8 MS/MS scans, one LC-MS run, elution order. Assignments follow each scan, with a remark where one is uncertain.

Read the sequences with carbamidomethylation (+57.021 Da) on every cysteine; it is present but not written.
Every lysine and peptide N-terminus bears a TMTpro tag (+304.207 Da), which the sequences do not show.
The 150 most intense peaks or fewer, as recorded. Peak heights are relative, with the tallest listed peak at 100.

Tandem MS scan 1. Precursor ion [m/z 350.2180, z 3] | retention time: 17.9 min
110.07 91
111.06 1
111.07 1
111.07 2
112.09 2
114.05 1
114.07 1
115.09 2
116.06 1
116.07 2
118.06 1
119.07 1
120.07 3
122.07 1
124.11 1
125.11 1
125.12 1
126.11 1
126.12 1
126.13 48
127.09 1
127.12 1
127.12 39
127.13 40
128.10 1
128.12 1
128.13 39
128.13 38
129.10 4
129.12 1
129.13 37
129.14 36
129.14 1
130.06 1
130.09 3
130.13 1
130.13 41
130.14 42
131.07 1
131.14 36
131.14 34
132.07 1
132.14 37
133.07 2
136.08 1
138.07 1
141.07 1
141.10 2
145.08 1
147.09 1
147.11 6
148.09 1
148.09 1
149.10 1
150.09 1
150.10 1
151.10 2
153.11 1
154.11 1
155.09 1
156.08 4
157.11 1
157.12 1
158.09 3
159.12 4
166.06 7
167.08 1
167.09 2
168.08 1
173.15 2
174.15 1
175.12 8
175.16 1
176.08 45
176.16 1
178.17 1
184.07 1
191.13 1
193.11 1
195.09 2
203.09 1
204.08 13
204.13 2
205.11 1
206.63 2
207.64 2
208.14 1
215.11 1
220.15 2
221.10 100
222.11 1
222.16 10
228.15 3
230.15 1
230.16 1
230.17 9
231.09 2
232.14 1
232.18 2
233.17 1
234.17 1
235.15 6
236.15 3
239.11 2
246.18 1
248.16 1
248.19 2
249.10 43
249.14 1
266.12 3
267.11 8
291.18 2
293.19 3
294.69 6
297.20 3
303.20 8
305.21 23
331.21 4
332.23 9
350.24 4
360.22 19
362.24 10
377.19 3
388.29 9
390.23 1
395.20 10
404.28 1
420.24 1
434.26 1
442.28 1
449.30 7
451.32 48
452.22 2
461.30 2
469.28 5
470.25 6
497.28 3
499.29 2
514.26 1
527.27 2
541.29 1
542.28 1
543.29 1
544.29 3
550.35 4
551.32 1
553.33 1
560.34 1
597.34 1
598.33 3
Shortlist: unknown

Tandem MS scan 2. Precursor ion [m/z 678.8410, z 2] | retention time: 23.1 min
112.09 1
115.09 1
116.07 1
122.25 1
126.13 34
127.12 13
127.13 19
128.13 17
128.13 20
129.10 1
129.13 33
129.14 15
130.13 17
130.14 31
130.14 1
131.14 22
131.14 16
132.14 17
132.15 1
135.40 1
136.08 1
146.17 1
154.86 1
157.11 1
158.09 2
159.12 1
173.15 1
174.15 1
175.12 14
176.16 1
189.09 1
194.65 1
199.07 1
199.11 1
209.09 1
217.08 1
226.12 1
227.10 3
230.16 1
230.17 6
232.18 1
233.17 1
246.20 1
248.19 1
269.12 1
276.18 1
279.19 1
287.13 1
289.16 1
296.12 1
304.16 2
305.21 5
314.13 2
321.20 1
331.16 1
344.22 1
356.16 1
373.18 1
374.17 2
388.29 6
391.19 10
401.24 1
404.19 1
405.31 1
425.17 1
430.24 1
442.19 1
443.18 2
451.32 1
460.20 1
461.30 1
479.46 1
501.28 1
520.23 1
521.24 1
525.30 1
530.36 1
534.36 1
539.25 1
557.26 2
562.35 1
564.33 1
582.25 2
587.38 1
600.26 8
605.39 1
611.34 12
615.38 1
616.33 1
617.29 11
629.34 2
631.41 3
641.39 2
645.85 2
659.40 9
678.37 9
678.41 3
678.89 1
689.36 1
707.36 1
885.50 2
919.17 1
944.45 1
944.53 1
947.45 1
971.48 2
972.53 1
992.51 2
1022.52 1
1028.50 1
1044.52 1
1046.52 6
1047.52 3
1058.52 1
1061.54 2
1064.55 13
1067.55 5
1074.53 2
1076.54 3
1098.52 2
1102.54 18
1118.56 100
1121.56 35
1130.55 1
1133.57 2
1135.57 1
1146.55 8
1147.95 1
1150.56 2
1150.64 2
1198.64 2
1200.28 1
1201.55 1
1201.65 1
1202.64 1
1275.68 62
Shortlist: none found

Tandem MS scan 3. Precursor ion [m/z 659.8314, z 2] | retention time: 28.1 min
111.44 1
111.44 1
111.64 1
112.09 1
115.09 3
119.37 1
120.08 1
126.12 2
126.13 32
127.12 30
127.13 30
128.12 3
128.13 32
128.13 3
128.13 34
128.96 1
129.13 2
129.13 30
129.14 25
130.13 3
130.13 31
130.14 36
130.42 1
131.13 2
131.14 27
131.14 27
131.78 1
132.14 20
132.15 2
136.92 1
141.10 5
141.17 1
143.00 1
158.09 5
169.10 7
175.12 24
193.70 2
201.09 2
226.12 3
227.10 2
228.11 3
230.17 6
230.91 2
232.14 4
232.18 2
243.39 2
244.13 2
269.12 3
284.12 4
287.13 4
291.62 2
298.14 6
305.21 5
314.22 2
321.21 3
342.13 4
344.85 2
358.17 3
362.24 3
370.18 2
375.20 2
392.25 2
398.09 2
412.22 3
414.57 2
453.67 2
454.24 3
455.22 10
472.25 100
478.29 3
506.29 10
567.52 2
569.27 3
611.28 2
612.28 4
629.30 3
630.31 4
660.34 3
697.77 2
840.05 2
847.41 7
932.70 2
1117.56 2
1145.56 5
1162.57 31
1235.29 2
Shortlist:
1) SNPEDPAER, 75%
Peak assignments: 175.12 (y1); 375.20 (y3); 472.25 (y4); 392.25 (b1); 506.29 (b2); 847.41 (b5); 158.09 (y1-NH3); 287.13 (y2-NH3); 358.17 (y3-NH3); 454.24 (y4-H2O); 455.22 (y4-NH3); 478.29 (a2); 141.10 (internal PA-CO); 169.10 (internal PA); 201.09 (internal AE); 227.10 (internal PE); 284.12 (internal DPA); 298.14 (internal PAE); 342.13 (internal PED); 112.09 (immonium R-NH3); 305.21 (tag ion); 126.12 (tag reporter); 126.13 (tag reporter); 127.12 (tag reporter); 127.13 (tag reporter); 128.12 (tag reporter); 128.13 (tag reporter); 128.13 (tag reporter); 128.13 (tag reporter); 129.13 (tag reporter); 129.13 (tag reporter); 129.14 (tag reporter); 130.13 (tag reporter); 130.13 (tag reporter); 130.14 (tag reporter); 131.13 (tag reporter); 131.14 (tag reporter); 131.14 (tag reporter); 132.14 (tag reporter); 132.15 (tag reporter)

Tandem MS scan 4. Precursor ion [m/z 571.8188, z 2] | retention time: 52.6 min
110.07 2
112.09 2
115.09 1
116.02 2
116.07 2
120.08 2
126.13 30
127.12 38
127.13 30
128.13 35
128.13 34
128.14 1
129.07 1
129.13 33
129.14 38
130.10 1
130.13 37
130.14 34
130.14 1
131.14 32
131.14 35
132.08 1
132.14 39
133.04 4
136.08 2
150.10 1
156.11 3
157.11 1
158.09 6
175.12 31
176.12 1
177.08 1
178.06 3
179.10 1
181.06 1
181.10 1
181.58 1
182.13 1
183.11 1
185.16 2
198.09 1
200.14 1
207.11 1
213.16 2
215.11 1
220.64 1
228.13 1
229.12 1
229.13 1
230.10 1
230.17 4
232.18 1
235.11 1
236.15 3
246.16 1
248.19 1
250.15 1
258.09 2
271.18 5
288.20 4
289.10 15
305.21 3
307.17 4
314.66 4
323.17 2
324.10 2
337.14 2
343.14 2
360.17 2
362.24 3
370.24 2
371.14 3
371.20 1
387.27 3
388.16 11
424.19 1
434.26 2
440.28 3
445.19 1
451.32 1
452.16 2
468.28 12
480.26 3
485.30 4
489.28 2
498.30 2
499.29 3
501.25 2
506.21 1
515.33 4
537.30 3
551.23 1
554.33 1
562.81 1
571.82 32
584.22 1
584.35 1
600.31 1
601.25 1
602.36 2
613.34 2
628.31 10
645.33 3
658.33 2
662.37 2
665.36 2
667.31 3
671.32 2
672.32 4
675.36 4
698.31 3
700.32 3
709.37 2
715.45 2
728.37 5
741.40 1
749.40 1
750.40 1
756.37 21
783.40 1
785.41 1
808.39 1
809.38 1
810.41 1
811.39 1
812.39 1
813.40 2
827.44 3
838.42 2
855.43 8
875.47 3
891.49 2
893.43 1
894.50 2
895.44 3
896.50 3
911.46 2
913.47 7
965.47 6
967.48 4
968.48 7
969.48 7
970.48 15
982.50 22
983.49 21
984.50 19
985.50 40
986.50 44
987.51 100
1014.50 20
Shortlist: unassigned

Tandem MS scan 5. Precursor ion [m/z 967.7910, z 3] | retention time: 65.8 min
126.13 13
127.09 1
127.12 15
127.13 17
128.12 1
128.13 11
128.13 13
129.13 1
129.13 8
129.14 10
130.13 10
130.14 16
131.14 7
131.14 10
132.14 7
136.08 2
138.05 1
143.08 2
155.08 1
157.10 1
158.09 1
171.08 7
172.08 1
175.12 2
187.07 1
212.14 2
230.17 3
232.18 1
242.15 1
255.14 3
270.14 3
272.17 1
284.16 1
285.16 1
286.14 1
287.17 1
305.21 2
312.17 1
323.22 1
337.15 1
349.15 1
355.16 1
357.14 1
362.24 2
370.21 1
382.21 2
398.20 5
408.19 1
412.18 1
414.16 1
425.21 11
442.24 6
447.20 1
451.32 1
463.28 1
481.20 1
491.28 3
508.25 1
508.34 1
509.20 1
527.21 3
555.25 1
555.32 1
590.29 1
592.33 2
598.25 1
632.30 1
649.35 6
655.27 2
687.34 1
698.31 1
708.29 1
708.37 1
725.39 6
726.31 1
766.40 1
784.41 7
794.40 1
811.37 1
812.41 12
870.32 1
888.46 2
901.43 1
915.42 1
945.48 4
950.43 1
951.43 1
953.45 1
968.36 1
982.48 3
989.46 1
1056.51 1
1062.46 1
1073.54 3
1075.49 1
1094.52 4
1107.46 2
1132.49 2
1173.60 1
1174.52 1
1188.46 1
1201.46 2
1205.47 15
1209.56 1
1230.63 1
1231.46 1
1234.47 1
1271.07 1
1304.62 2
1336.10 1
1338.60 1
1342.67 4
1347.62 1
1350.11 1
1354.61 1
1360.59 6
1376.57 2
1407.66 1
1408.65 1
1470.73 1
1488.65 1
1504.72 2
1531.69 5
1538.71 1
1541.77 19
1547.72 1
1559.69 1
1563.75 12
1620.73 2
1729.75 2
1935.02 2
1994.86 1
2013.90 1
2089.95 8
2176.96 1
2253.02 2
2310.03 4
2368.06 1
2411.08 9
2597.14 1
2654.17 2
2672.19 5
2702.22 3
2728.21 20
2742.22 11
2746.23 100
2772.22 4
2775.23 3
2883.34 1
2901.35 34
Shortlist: no confident match

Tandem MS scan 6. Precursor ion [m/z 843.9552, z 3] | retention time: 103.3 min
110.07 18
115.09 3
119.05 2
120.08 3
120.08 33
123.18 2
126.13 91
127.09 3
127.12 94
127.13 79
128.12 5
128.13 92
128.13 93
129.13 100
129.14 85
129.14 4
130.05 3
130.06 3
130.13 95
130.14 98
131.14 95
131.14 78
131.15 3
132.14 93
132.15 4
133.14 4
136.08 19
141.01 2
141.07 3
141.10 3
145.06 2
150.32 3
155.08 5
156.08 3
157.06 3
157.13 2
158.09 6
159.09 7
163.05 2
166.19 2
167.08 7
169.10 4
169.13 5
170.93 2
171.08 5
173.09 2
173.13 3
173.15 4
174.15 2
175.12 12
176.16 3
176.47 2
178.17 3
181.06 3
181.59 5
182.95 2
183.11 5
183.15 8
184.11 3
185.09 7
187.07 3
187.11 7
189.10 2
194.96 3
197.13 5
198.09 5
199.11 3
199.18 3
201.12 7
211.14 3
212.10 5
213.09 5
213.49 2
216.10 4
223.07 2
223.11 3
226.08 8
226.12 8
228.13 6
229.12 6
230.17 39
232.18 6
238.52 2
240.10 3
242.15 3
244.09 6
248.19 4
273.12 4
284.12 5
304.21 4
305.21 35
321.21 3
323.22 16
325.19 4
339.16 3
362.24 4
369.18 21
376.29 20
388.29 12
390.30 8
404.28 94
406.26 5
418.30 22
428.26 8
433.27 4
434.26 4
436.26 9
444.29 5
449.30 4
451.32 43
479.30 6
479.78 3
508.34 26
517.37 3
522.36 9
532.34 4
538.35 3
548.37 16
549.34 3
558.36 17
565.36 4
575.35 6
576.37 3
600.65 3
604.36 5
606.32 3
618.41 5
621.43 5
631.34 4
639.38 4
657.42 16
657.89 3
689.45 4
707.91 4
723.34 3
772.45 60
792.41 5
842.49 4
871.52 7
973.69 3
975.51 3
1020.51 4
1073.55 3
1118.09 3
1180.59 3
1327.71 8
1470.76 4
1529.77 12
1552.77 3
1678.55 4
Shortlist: unidentified

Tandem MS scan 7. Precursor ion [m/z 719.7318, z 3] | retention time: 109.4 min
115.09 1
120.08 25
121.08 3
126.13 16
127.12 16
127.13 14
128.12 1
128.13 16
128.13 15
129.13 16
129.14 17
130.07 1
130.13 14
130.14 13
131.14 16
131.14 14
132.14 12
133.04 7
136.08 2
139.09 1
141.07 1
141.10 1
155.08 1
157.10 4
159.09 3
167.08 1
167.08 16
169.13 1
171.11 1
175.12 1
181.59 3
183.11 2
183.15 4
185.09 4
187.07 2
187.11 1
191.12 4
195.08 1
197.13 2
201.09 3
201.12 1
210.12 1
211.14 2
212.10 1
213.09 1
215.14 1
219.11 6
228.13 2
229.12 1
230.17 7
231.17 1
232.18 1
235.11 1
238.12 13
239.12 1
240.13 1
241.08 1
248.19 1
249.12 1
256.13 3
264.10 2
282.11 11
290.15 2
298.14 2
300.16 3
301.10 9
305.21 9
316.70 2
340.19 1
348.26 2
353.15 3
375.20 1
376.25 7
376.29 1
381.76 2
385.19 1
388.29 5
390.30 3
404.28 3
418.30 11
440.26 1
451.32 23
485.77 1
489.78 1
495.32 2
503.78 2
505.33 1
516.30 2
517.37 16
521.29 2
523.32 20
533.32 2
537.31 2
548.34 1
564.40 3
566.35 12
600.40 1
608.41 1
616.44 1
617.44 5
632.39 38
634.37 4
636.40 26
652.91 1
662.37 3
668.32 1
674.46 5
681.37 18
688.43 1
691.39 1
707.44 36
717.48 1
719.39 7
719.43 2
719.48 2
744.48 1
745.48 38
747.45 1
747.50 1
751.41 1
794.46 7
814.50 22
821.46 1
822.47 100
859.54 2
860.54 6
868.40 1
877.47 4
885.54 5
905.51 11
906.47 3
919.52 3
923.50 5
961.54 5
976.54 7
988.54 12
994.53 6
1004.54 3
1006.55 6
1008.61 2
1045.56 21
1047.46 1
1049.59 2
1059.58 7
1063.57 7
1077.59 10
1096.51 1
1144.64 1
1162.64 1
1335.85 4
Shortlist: unassigned

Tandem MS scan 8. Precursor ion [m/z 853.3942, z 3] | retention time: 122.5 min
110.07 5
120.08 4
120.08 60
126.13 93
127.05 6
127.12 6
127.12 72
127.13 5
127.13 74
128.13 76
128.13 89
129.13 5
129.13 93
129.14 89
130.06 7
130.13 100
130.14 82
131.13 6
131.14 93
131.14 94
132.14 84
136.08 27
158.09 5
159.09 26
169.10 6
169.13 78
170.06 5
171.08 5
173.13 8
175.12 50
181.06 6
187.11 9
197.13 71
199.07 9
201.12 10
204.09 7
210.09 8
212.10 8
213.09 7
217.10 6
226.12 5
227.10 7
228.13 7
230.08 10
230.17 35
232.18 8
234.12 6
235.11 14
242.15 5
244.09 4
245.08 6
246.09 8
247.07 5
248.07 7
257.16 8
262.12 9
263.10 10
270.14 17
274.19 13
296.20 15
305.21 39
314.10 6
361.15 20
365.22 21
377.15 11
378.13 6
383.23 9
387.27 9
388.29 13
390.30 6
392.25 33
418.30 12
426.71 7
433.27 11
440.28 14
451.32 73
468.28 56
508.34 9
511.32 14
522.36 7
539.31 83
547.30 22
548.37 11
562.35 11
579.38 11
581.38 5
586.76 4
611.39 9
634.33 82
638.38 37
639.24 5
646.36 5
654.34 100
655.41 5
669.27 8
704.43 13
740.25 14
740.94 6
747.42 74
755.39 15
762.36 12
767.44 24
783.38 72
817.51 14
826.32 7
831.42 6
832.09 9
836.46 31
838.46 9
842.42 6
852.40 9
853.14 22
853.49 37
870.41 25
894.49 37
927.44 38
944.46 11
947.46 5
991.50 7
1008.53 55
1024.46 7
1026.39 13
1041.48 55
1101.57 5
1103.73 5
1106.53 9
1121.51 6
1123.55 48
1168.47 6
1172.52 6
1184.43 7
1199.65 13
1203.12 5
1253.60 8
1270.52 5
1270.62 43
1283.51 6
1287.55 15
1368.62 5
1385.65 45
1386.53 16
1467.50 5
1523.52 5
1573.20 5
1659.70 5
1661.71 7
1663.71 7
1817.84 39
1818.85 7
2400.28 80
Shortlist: no reliable match

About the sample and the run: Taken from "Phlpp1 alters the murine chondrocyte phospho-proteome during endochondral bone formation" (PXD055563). Species: Mus musculus. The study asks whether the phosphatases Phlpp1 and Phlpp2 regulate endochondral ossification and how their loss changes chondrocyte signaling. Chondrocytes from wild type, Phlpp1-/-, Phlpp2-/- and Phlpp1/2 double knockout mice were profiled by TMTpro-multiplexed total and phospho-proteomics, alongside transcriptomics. Peptides were generated by digestion with trypsin. The mass spectrometer used for acquisition was Orbitrap Fusion Lumos.